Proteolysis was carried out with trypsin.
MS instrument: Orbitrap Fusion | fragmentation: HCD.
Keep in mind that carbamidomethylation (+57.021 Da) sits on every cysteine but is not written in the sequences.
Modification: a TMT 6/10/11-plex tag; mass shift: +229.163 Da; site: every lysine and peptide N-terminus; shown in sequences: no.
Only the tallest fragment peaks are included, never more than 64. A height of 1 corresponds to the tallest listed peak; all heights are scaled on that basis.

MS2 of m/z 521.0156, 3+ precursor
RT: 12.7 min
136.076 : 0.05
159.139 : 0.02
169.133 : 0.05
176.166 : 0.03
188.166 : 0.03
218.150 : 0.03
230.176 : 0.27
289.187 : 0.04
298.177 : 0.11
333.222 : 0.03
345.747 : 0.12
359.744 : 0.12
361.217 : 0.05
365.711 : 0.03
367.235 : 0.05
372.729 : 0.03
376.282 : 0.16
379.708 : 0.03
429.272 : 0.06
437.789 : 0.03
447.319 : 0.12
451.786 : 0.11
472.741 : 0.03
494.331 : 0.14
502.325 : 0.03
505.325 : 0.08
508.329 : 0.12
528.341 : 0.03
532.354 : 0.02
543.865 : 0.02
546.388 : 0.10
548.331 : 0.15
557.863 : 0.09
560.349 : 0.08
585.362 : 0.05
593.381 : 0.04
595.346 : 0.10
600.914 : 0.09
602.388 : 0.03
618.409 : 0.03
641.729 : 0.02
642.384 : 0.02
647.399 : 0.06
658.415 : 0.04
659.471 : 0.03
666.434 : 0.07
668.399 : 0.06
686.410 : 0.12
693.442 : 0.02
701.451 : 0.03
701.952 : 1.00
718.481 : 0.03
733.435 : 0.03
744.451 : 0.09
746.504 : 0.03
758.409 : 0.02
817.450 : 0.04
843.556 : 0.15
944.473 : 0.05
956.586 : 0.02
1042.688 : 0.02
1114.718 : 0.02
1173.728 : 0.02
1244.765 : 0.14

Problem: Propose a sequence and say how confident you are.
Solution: MKPSIVAK
Assignment confidence: confident, 99%
Runners-up: -

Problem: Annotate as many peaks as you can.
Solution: 333.22 [a1]; 359.74 [b2^2]; 361.22 [b1]; 376.28 [y1]; 447.32 [y2]; 451.79 [b4^2]; 508.33 [b5^2]; 546.39 [y3]; 557.86 [b6^2]; 593.38 [b7^2]; 600.91 [y7^2]; 659.47 [y4]; 701.45 [b2-17]; 718.48 [b2]; 746.50 [y5]; 843.56 [y6]; 1114.72 [b6]

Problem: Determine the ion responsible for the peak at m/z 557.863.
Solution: m/z: 557.863 | Ion: b6^2 | Description: the first 6 residues (MKPSIV), charge 2+